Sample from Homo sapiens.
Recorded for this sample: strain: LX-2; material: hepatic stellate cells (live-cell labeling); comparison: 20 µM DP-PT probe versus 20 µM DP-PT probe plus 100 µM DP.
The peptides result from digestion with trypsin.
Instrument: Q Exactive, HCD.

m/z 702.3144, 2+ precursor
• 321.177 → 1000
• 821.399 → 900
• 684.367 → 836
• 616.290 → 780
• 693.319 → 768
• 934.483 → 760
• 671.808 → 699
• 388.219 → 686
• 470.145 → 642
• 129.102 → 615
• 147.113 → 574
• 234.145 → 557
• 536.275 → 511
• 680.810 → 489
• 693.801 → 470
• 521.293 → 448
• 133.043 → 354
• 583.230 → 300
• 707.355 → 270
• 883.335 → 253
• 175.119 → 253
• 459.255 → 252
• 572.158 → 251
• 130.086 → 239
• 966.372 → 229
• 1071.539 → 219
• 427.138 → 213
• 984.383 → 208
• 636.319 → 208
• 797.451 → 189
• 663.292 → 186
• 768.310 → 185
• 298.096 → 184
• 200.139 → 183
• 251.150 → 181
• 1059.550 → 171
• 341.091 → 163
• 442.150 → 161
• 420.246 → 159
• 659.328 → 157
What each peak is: y1 147.113 | y2 234.145 | y3 321.177 | y4 420.246 | y5 521.293 | y6 636.319 | y7 707.355 | y8 821.399 | y9 934.483 | y10 1071.539 | y10^2 536.275 | y11^2 616.290 | b3 470.145 | b4 583.230 | b6 768.310 | b7 883.335 | b8 984.383 | y1-H2O 129.102 | y1-NH3 130.086 | b8-H2O 966.372 | a3 442.150 | parent-NH3^2 693.801 | HL internal 251.150 | C[+57.0215]H internal 298.096 | C(cam) immonium 133.043
Assignment: [+43.0058]-EC[+57.0215]HLNADTVSSK 0.85; else none of these 0.15
Modifications: carbamylation on the N-terminus and carbamidomethylation on C2 | Formula: C55H90N18O23S | Monoisotopic mass: 1402.6147 Da | Matched intensity: 65% | Protein's organism: Homo sapiens | Order not shown by the fragments: none